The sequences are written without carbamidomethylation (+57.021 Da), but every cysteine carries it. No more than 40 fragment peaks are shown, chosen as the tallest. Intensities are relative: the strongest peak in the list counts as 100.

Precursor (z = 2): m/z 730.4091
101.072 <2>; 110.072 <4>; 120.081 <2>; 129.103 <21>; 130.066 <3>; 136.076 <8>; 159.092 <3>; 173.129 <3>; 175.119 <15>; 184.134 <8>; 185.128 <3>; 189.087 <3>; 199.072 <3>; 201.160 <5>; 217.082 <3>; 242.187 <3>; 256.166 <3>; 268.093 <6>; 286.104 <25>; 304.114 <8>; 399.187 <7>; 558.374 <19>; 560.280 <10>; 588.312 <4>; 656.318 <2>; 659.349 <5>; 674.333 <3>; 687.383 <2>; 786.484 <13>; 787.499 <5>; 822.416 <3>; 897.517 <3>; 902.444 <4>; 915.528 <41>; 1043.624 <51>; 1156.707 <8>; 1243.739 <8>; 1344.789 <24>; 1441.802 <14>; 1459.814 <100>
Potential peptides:
#1 DTSIKEIDAALKR (high, 99%)
Molecular formula: C62H110N18O22; Error: -0.4 ppm; Intensity explained: 76%; Backbone bonds with an ion: 8 of 12; Measured neutral mass: 1458.804 Da
Peak annotations: 175.119 y1 | 185.128 int(AL) | 189.087 a2 | 199.072 b2-H2O | 217.082 b2 | 242.187 int(IK) | 256.166 int(AAL) | 286.104 b3-H2O | 304.114 b3 | 399.187 b4-H2O | 558.374 y5 | 674.333 b6 | 786.484 y7 | 897.517 y8-H2O | 902.444 b8 | 915.528 y8 | 1043.624 y9 | 1156.707 y10 | 1243.739 y11 | 1344.789 y12 | 1459.814 precursor

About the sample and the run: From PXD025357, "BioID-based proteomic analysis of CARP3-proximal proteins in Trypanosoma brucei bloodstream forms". The analysed material came from Trypanosoma brucei. Conditions of this sample: material: cells; time: bloodstream form. Digestion was done with trypsin. Acquisition was done on Q Exactive. Charge deconvolution was applied to those fragments whose charge was readable.